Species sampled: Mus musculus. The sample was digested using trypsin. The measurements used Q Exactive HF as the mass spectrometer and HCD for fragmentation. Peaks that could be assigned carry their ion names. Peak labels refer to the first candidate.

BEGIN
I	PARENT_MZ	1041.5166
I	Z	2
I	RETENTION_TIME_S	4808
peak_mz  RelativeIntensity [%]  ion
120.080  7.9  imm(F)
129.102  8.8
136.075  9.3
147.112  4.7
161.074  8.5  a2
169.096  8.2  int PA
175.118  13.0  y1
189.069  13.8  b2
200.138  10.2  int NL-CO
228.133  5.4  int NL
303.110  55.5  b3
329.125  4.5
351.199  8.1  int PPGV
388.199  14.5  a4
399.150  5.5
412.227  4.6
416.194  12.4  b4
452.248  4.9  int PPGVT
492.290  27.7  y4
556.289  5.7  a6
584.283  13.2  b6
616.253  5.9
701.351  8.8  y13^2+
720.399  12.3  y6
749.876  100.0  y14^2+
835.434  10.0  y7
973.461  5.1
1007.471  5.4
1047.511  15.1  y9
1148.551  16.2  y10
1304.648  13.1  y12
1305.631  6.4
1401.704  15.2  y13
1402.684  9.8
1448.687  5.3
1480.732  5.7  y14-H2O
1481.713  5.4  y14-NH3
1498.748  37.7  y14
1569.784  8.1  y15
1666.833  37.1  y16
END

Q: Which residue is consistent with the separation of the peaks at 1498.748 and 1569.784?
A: The distance between the peaks is 71.036, which fits the residue mass of alanine (A), 71.037.

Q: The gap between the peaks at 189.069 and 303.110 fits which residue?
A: gap=114.041; residue=asparagine (N); residue mass=114.043

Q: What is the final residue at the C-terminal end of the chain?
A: Arginine, i.e. R.

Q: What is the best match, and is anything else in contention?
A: GMNLPAPPGVTPDDLDAFVR
Est. probability: 0.99
Next best: -